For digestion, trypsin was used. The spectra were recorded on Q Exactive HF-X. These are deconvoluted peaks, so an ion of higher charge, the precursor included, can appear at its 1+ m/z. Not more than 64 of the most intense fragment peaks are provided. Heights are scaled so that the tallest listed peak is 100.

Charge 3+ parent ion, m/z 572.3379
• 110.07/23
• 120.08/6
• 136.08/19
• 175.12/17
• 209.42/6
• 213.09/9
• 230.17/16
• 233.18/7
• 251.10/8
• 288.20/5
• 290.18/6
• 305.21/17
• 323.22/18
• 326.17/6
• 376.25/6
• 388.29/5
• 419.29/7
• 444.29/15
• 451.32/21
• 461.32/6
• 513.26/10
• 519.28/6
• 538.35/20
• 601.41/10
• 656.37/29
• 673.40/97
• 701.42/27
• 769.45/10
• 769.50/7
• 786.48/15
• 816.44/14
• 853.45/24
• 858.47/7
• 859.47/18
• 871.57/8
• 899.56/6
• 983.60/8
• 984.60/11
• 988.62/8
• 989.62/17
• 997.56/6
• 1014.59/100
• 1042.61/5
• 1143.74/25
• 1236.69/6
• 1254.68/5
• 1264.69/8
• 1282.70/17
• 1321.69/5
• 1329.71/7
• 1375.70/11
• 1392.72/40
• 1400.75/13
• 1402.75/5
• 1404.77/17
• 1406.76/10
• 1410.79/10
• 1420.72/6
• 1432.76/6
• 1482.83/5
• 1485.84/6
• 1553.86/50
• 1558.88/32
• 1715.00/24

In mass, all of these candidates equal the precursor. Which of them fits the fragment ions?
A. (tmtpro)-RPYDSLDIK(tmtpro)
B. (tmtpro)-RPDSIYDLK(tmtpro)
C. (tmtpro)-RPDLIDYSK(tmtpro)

C, namely (tmtpro)-RPDLIDYSK(tmtpro). Count of matched b and y ions: 4 for A, 6 for B and 12 for C.

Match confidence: confident, 99%
Ions assigned:
  1014.59 b6
  673.40 b3
  656.37 b3-NH3
  701.42 y3
  1715.00 prec
  451.32 y1
  538.35 y2
  136.08 immonium Y
  305.21 intact tag
  786.48 b4
  816.44 y4
  769.45 b4-NH3
  1264.69 b8
  871.57 a5
  997.56 b6-NH3
  899.56 b5
  461.32 b1
  326.17 int. PDL
  1236.69 y8-H2O
  1254.68 y8
  1042.61 y6